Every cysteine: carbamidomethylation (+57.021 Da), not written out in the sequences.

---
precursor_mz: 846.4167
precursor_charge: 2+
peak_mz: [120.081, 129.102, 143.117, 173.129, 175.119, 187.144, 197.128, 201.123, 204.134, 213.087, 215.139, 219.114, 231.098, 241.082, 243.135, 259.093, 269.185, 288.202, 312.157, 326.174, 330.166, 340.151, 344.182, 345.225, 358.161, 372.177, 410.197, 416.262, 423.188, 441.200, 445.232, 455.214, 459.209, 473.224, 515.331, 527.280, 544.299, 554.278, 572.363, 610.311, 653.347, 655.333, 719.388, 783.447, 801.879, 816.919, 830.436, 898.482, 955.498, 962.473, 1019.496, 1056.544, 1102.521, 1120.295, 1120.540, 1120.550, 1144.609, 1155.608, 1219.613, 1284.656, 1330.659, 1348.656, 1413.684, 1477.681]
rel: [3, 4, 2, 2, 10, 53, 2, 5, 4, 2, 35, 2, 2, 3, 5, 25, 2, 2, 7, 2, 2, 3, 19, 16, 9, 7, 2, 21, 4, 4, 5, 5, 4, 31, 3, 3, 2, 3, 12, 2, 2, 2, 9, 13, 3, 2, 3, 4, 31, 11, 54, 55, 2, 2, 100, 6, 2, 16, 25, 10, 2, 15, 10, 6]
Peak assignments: 175.119 y1 | 288.202 y2 | 345.225 y3 | 416.262 y4 | 515.331 y5 | 719.388 y7 | 962.473 y9 | 1019.496 y10 | 1120.540 y11 | 1219.613 y12 | 610.311 y12 2+ | 1348.656 y13 | 215.139 b2 | 344.182 b3 | 473.224 b4 | 783.447 y8-CH4SO | 955.498 y10-CH4SO | 1056.544 y11-CH4SO | 1155.608 y12-CH4SO | 1284.656 y13-CH4SO | 197.128 b2-H2O | 326.174 b3-H2O | 455.214 b4-H2O | 554.278 b5-H2O | 655.333 b6-H2O | 187.144 a2 | 445.232 a4 | 173.129 internal VT-CO | 201.123 internal VT | 231.098 internal EE-CO | 241.082 internal EE-H2O | 243.135 internal LE | 259.093 internal EE | 312.157 internal EVT-H2O | 330.166 internal EVT | 340.151 internal EEV-H2O | 358.161 internal EEV | 372.177 internal LEE | 459.209 internal EEVT
Assignment: TLEEVTGDQM(+15.99)GVAGLR, probability 0.99
Mods: oxidation on M10; Theoretical neutral mass: 1690.8196 Da; Mass error: -0.4 ppm; Explained intensity: 87%; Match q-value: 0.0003; Measured neutral mass: 1690.819 Da

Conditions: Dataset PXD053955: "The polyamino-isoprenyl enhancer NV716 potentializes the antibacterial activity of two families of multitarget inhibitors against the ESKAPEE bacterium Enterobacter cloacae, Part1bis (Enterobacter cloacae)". Organism(s): Enterobacter cloacae. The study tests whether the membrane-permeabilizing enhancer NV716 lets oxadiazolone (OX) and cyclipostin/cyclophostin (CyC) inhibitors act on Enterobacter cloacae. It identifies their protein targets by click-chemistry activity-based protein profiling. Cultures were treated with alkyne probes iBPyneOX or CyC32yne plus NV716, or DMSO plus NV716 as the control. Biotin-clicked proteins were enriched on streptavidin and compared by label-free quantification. The sample: strain: ATCC 23355; material: cell lysate; extract: streptavidin enrichment of click-labelled proteins. The digesting enzyme was trypsin. The instrument used was Q Exactive Plus. Processing: isotope clusters collapsed and converted to charge 1; other peaks left as measured.